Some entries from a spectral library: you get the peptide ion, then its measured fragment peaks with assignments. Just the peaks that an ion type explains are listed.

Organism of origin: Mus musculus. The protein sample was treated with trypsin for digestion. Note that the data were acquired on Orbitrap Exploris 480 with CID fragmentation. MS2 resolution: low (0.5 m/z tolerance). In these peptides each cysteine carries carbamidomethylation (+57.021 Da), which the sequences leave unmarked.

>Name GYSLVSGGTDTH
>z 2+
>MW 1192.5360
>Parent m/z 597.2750
(290.0 m/z, 6.56) (b3-H2O)
(403.2 m/z, 11.24) (b4-H2O)
(421.2 m/z, 9.50) (b4)
(478.2 m/z, 7.75) (y10-H2O²⁺)
(487.4 m/z, 6.56) (y10²⁺)
(502.3 m/z, 23.90) (b5-H2O)
(503.5 m/z, 6.16) (b5-H2O iso1)
(520.3 m/z, 39.50) (b5)
(521.2 m/z, 11.38) (b5 iso1)
(530.2 m/z, 14.98) (y5)
(579.4 m/z, 32.40) (a6)
(587.3 m/z, 53.08) (y6)
(588.3 m/z, 100.00) (precursor-H2O²⁺)
(607.3 m/z, 12.81) (b6)
(646.3 m/z, 6.73) (b7-H2O)
(656.3 m/z, 5.79) (y7-H2O)
(664.4 m/z, 7.39) (b7)
(674.3 m/z, 86.67) (y7)
(675.3 m/z, 28.39) (y7 iso1)
(773.4 m/z, 42.68) (y8)
(774.3 m/z, 10.80) (y8 iso1)
(973.6 m/z, 7.87) (y10)
$$$$
ID confidence: very high